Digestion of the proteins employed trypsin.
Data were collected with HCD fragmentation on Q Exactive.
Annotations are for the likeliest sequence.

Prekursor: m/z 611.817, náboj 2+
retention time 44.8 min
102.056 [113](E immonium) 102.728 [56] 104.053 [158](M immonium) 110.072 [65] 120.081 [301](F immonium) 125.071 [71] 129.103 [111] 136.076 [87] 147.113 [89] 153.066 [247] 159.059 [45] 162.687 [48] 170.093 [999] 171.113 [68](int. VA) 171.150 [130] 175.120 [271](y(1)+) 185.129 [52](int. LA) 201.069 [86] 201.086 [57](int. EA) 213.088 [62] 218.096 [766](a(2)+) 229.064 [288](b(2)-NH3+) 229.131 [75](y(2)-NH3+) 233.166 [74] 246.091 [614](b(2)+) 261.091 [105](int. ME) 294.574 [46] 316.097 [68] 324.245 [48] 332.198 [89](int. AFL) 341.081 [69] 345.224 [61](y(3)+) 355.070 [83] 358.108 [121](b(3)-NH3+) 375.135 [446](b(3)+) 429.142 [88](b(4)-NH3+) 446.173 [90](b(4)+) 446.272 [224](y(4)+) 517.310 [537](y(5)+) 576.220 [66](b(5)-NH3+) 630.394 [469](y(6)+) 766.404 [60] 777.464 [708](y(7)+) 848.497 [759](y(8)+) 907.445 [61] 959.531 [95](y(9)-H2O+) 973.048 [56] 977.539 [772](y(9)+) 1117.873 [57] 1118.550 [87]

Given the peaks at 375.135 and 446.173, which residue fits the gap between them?
The interval measures 71.038 and matches alanine (A), residue mass 71.037.

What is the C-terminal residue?
Arginine, i.e. R.

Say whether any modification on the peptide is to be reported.
Negative.

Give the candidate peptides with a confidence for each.
NMEAFLATVAR 0.99

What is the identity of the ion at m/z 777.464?
The signal at m/z 777.464 corresponds to y(7)+, namely the last 7 residues (FLATVAR), charge 1+.